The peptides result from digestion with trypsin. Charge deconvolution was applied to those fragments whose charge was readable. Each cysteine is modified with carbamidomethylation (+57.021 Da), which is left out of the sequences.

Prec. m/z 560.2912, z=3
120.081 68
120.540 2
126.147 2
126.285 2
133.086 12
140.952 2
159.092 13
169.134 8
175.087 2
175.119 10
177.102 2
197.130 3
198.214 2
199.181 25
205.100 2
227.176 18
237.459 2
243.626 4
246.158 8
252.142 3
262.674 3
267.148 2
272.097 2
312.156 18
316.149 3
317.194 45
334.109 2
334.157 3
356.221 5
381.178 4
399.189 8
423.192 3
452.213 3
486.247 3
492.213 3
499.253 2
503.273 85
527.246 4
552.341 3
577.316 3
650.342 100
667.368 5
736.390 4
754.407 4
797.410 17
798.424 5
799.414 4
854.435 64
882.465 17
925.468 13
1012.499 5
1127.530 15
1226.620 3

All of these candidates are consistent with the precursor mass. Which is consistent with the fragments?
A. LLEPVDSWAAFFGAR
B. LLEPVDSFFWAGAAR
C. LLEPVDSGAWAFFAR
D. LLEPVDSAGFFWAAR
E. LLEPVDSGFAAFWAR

D, namely LLEPVDSAGFFWAAR. b and y ion matches: 10 for A, 11 for B, 12 for C, 17 for D and 11 for E.

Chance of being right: 99%
Peak identities: imm(F) 120.081, imm(W) 159.092, internal PV-CO 169.134, y1 175.119, internal GF-CO 177.102, internal PV 197.130, a2 199.181, internal GF 205.100, b2 227.176, y4-NH3^2+ 243.626, y2 246.158, y4^2+ 252.142, internal PVD 312.156, y3 317.194, internal FW 334.157, b3 356.221, internal PVDS 399.189, y4-NH3 486.247, y4 503.273, internal PVDSAG 527.246, b5 552.341, y5 650.342, b6 667.368, b7-H2O 736.390, b7 754.407, y6 797.410, y7 854.435, b9 882.465, y8 925.468, y9 1012.499, y10 1127.530